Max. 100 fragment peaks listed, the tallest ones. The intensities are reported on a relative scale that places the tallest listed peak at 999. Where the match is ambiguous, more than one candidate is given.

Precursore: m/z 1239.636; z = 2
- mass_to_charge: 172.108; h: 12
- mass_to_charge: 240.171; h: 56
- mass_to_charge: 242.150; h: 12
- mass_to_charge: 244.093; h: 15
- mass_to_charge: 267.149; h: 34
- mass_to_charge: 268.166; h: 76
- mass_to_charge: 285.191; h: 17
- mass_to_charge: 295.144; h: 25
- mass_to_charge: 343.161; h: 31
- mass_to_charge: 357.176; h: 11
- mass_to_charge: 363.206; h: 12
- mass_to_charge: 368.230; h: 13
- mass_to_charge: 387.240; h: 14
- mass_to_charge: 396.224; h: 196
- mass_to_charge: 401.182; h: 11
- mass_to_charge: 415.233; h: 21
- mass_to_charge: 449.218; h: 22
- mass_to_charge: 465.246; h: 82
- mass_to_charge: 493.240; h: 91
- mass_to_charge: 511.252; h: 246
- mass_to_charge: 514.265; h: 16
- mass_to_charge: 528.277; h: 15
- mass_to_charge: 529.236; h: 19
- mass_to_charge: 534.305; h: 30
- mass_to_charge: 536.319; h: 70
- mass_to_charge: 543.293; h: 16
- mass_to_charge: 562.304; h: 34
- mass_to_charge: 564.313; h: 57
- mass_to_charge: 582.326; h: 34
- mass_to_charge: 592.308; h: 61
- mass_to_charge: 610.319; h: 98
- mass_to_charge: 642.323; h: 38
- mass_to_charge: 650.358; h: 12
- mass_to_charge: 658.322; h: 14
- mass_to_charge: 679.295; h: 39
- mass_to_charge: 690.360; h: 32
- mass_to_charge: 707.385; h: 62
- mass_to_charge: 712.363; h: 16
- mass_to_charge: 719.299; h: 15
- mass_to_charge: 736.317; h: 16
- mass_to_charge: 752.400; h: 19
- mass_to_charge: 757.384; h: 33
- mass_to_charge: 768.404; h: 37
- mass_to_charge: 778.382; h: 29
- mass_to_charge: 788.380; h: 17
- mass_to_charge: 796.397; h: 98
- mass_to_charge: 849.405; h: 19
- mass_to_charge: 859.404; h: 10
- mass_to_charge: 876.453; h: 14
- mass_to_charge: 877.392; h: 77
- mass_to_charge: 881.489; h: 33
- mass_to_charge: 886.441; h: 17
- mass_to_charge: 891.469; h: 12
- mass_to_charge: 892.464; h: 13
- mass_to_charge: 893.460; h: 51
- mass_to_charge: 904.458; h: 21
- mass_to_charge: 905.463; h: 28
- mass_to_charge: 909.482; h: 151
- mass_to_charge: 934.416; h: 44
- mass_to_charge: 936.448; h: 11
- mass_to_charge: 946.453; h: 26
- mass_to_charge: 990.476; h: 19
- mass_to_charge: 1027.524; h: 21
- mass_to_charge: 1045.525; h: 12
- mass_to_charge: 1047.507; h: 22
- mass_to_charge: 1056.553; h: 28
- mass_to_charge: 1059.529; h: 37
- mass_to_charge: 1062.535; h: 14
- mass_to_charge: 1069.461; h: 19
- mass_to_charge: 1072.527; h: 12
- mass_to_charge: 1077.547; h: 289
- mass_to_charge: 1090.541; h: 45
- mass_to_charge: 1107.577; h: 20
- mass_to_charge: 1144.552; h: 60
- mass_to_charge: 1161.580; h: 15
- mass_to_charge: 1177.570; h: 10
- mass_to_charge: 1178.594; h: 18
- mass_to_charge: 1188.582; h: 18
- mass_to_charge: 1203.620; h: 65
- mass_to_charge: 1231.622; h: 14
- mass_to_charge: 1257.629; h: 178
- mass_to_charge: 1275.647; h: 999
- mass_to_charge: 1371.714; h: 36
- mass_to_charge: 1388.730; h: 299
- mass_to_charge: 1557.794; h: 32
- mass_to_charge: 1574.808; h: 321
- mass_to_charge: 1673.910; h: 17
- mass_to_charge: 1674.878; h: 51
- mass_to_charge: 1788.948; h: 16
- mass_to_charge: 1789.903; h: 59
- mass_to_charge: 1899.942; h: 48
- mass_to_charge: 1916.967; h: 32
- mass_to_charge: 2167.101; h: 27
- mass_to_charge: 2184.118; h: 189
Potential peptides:
- FFPGIQDVWLPTPSWGNHGPIL (confidence 0.99)
Theoretical neutral mass: 2477.2532 Da
Intensity explained: 70%
From protein: Aspartate aminotransferase (NEMVEDRAFT_v1g86861, A7RMR5)
Position in protein: 123-144
Organism: Nematostella vectensis
Neutral mass: 2477.257 Da
Cleavage: one end was not made by the enzyme
Fragment matches:
int IQ: 242.15
int QD: 244.09
a2: 267.15
int PGI: 268.17
b2: 295.14
int QDV: 343.16
int IQD: 357.18
int PGIQ: 396.22
int DVW: 401.18
int FPGI: 415.23
b4: 449.22
int PGIQD: 511.25
int DVWL: 514.27
a5: 534.31
y5: 536.32
b5: 562.30
int PGIQDV: 610.32
y6: 650.36
int PSWGNH: 679.30
b6: 690.36
y7: 707.39
b8-H2O: 886.44
y8: 893.46
b8: 904.46
y10-H2O: 1059.53
a9: 1062.54
b9-H2O: 1072.53
y10: 1077.55
b9: 1090.54
y11: 1178.59
b10: 1203.62
y12-H2O: 1257.63
y12: 1275.65
y13-NH3: 1371.71
y13: 1388.73
y14-NH3: 1557.79
y14: 1574.81
y17-NH3: 1899.94
y17: 1916.97
y20-NH3: 2167.10
y20: 2184.12

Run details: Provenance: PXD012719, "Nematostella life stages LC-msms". Sample organism: Nematostella vectensis. The protease used was trypsin. The instrument was Q Exactive. Charge deconvolution was applied to those fragments whose charge was readable.